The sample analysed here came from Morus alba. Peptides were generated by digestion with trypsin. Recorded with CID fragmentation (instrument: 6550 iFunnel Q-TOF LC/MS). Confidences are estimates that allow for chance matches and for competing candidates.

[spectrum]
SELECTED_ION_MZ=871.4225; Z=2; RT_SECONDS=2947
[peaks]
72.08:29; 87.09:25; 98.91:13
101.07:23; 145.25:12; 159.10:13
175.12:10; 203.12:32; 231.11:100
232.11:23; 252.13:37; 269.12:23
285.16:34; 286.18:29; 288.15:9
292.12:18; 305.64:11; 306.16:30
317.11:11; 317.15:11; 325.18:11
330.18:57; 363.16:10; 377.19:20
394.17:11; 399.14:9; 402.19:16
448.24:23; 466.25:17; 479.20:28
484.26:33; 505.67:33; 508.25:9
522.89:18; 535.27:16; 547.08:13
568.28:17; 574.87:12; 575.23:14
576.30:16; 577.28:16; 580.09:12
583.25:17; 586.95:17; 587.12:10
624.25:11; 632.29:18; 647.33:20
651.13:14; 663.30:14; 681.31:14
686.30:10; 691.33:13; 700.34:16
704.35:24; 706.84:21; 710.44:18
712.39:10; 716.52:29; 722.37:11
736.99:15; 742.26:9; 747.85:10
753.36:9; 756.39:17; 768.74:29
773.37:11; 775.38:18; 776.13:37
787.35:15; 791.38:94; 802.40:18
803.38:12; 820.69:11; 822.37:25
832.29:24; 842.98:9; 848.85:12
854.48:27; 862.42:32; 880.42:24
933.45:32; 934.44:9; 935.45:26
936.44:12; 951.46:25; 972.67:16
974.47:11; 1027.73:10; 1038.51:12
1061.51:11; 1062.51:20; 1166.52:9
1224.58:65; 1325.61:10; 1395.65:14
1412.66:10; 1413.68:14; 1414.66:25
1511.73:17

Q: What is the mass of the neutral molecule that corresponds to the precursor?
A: Neutral mass: 1740.830 Da; formula: (m/z − 1.00728) × 2.

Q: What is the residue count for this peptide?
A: Its length is 18 residues.

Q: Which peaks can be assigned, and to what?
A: 231.11 -> b2, 791.38 -> y9, 1224.58 -> y13, 330.18 -> b3, 933.45 -> y11, 203.12 -> a2, 862.42 -> y10, 306.16 -> y2, 286.18 -> internal-VVS, 72.08 -> imm. V, 951.46 -> b9, 880.42 -> b8, 704.35 -> y8, 448.24 -> y4, 706.84 -> y15++, 647.33 -> y7, 377.19 -> y3, 1511.73 -> y16, 1395.65 -> y15-NH3, 1038.51 -> b10, 1061.51 -> y12, 773.37 -> y9-H2O, 1325.61 -> y14, 1412.66 -> y15, 747.85 -> y16-NH3++, 288.15 -> y2-H2O, 934.44 -> b9-NH3

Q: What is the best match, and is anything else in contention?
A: MVVSTYQAASGAGAAAMR
Estimated probability: 99%
Close rivals: none found